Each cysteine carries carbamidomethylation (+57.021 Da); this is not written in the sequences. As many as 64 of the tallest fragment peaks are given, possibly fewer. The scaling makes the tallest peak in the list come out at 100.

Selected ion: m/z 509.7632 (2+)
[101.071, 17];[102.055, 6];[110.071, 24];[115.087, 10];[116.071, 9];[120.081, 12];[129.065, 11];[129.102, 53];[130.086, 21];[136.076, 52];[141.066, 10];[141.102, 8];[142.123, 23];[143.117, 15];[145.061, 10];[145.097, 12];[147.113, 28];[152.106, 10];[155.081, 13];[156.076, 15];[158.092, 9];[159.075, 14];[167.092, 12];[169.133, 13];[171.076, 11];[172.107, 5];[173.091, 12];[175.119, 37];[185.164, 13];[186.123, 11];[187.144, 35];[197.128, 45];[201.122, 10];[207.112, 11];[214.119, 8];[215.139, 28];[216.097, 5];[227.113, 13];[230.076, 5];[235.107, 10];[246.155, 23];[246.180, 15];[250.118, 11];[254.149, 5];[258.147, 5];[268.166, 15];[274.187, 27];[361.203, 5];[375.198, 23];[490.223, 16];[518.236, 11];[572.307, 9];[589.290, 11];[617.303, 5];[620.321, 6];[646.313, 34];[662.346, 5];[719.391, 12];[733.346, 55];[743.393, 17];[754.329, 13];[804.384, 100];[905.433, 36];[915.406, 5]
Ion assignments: {"y1 +R": 175.119, "y2 +A": 246.155, "y3 +E": 375.198, "y4 +D": 490.223, "y5 +V": 589.290, "y6 +G": 646.313, "y7 +S": 733.346, "y8 +A": 804.384, "y9 +T": 905.433, "b2 +LT": 215.139, "y1-NH3": 158.092, "b2-H2O": 197.128, "b3-H2O": 268.166, "a2": 187.144, "internal AS-H2O": 141.066, "internal SG": 145.061, "internal TA-CO": 145.097, "internal TA-H2O": 155.081, "internal AS": 159.075, "internal TA": 173.091, "internal ASG": 216.097, "imm. E": 102.055}
Interpretation: LTASGVDEAR [0.99]
PTMs: none
Theoretical neutral mass: 1017.5091 Da
Share of listed intensity explained: 49%
Bonds covered: 9 of 9
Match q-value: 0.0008

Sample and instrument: Digestion was done with trypsin. The instrument in this experiment was Q Exactive; ions were fragmented by HCD.